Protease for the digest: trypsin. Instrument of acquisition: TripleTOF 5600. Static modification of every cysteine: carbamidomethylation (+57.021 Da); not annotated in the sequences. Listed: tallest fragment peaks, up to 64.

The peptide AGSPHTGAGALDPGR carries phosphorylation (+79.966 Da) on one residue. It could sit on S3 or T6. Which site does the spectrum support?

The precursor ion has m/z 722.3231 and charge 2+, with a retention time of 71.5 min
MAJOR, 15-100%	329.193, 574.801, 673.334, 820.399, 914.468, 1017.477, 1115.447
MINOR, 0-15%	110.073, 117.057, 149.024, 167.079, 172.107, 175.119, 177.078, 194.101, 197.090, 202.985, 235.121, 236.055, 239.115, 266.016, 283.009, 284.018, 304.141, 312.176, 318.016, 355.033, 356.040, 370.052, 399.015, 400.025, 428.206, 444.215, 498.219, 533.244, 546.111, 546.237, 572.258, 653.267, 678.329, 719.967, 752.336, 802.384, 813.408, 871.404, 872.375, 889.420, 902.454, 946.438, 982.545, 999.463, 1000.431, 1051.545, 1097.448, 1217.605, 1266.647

S3 is the site: AGS[Phospho]PHTGAGALDPGR. Ion evidence (y12(2+) at 574.801, y10 at 914.468 and y11 at 1051.545) fits S3, not T6.

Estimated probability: 0.99
Matched peaks:
329.193 y3
673.334 precursor-H3PO4(2+)
1017.477 b12-H3PO4
1115.447 b12
914.468 y10
574.801 y12(2+)
235.121 internal PH
1217.605 y13-H3PO4
813.408 y9
444.215 y4
533.244 b6-H3PO4
1051.545 y11
175.119 y1
239.115 internal HT
1097.448 b12-H2O
902.454 b11-H3PO4
1000.431 b11
110.073 imm(H)